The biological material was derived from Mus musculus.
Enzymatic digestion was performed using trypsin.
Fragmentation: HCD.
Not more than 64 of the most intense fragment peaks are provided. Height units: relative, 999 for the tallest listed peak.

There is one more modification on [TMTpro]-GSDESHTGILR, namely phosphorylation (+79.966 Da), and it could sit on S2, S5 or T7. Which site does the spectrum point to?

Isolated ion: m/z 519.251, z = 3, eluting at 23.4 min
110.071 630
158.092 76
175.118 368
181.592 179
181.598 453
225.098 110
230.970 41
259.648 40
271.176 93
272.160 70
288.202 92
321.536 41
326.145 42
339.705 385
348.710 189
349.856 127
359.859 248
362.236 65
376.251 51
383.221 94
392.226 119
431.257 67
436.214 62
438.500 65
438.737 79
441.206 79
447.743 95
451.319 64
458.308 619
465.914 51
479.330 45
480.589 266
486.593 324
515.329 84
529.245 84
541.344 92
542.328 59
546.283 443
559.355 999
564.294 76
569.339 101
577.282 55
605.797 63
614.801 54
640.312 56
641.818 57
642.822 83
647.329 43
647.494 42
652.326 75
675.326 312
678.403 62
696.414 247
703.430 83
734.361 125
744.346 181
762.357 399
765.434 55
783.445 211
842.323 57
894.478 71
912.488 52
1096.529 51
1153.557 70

The site is S2, that is, [TMTpro]-GS[Phospho]DESHTGILR. The ion evidence from y7++ at 392.226, y7 at 783.445 and y8 at 912.488 matches a modified S2 and not a modification on S5. When tested against y5 at 559.355, y6 at 696.414 and y7 at 783.445, the placement at S2 holds and the placement at T7 does not.

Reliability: very high, 99%
Assignments: 175.118 [y1 +R], 288.202 [y2 +L], 458.308 [y4 +GI], 559.355 [y5 +T], 696.414 [y6 +H], 348.710 [y6++], 783.445 [y7 +S], 392.226 [y7++], 912.488 [y8 +E], 362.236 [b1 +[TMTpro]-G], 158.092 [y1-NH3], 271.176 [y2-NH3], 541.344 [y5-H2O], 542.328 [y5-NH3], 678.403 [y6-H2O], 339.705 [y6-H2O++], 765.434 [y7-H2O], 383.221 [y7-H2O++], 894.478 [y8-H2O], 447.743 [y8-H2O++], 1096.529 [y10-H3PO4], 431.257 [b2-H3PO4], 546.283 [b3-H3PO4], 675.326 [b4-H3PO4], 762.357 [b5-H3PO4], 842.323 [b5-H2O], 529.245 [b8-H3PO4++], 486.593 [precursor-H3PO4+++], 225.098 [SH internal], 272.160 [TGI internal], 326.145 [SHT internal], 110.071 [imm H]